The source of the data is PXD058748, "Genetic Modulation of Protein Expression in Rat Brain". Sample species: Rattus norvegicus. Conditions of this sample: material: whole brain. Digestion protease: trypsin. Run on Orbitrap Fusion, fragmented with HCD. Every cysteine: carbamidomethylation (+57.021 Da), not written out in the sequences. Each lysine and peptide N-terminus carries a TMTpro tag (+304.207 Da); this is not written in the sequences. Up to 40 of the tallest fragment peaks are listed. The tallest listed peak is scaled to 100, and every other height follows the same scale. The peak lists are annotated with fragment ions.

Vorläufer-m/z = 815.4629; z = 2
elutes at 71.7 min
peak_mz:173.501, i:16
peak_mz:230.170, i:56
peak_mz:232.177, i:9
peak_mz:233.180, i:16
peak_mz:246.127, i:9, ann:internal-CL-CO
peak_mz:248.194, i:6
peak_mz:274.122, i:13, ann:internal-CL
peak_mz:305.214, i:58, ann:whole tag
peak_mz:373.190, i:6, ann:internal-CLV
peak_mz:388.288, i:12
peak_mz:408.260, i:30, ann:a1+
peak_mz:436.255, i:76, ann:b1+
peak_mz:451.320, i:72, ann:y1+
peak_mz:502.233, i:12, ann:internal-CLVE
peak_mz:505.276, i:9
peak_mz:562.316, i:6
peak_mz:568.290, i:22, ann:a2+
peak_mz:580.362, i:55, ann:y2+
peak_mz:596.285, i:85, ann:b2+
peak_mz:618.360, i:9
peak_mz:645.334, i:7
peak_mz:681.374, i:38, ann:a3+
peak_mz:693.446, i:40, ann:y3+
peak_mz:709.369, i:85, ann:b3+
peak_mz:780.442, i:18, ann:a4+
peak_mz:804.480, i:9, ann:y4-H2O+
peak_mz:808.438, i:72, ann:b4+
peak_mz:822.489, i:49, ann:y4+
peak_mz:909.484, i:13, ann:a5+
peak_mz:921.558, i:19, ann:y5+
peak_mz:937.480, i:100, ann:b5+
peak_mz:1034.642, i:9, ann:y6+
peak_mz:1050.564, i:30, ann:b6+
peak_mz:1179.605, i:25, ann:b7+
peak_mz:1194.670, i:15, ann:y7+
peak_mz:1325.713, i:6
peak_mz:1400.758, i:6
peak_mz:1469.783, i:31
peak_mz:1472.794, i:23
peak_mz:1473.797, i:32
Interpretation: MCLVEIEK
Confidence: 0.99
Formula: C59[13C]14H126N12[15N]4O20S2
Monoisotopic mass: 1628.9127 Da
Mass error: -0.9 ppm
Bond coverage: 7 of 7
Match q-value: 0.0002
From protein: NADH-ubiquinone oxidoreductase 75 kDa subunit, mitochondrial (Ndufs1, Q66HF1)
Protein positions: 77-84
Species: Rattus norvegicus
Order taken from the database: none